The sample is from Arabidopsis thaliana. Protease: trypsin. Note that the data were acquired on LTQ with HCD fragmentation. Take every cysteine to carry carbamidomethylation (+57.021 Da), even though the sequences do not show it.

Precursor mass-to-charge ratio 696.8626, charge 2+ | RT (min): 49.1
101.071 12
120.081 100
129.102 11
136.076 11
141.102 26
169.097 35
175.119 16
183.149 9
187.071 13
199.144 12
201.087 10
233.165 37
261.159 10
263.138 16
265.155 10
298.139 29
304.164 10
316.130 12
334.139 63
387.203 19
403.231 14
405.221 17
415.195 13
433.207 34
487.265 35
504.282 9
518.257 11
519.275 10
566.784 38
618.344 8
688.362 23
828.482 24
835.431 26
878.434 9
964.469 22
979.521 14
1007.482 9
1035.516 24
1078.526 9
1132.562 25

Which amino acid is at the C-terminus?
Arginine (R).

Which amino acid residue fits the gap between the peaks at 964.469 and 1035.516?
The difference is 71.047, which corresponds to alanine (A), residue mass 71.037.

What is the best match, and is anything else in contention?
#1 FLPAEFGIDVER, 0.99

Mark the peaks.
imm F 120.081, int(PA-CO) 141.102, int(PA) 169.097, y(1) 175.119, int(AE) 201.087, a(2) 233.165, b(2) 261.159, int(PAE) 298.139, y(2) 304.164, int(EFG-H2O) 316.130, int(EFG) 334.139, y(3) 403.231, int(FGID) 433.207, y(4) 518.257, y(10)++ 566.784, y(6) 688.362, y(7) 835.431, y(8) 964.469, y(9) 1035.516, y(10) 1132.562

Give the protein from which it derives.
At1g75300 (At1g75300, Q9FRM1), residues 109 to 120; it is shared, with other genes numbering 4.

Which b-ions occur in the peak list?
b2.

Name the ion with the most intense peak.
mz=120.081; ion=imm F; description=the immonium ion of phenylalanine

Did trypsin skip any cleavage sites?
None present.